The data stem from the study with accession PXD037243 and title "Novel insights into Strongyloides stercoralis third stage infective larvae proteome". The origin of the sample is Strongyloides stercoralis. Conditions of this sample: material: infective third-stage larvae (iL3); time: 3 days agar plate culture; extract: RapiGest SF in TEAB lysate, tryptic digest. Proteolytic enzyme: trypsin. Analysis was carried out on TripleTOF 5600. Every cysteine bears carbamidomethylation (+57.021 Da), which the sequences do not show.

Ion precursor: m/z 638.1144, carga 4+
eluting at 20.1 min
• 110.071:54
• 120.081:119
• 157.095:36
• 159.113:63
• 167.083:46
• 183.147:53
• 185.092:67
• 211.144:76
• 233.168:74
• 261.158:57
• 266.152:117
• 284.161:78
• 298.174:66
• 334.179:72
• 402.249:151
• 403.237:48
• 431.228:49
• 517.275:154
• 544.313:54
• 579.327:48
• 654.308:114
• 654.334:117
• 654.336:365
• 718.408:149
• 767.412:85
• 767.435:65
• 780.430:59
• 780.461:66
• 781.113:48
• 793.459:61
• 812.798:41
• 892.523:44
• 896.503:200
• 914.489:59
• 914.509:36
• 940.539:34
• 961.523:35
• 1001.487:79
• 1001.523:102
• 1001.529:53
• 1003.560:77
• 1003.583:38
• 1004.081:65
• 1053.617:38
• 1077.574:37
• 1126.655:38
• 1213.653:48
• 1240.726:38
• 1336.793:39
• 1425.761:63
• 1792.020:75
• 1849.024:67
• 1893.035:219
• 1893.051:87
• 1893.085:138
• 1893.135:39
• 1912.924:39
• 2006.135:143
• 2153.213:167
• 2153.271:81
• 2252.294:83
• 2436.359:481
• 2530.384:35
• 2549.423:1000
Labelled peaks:
110.071,H immonium
120.081,F immonium
167.083,internal PS-18
183.147,a2
185.092,internal PS
211.144,b2
266.152,internal PSV-18
284.161,internal PSV
298.174,b3
334.179,internal SVF
402.249,y3
517.275,y4
544.313,b5
579.327,internal PIRPD
654.334,y5
718.408,y18^3
767.412,y6
780.430,y20^3
812.798,y21^3
896.503,y15^2
914.489,y7
1001.523,y8
1003.560,y17^2
1126.655,y19^2
1213.653,y10
1336.793,b12
1425.761,y12
1792.020,y15
1893.035,y16
2006.135,y17
2153.213,y18
2252.294,y19
2436.359,y21
Ranking:
1. LPSVFLTPIRPDLVSFIHDQVR - 0.99
PTMs: none | Explained intensity: 53% | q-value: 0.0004 | Protein match: Ribos_L4_asso_C domain-containing protein (A0A0K0E1N0) | Position in protein: 23-44